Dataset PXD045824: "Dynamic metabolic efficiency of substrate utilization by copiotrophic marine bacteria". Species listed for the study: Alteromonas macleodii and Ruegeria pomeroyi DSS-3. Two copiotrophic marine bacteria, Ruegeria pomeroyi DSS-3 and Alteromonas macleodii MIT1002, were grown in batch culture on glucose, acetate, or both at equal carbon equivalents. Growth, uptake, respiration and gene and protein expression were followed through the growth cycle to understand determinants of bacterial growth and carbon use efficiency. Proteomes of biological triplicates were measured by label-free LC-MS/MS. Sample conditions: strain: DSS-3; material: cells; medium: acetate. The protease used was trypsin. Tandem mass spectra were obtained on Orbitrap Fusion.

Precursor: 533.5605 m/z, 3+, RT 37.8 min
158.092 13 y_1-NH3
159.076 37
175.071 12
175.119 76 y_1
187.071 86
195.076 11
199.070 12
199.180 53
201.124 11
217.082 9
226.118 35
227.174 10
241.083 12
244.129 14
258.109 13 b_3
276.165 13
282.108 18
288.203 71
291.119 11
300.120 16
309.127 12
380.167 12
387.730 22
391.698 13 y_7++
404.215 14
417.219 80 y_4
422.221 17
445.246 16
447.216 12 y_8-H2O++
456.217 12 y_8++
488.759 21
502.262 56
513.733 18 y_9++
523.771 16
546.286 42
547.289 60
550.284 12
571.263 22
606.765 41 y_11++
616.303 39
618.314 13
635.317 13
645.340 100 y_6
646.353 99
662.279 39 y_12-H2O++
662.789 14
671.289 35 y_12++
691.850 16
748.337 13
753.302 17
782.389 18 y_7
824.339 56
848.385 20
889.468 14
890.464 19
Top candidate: AGEEADDEHLDGGQR (confident)
Modified residues: none
Formula: C62H95N21O29
Calculated mass: 1597.6605 Da
Explained intensity: 30%
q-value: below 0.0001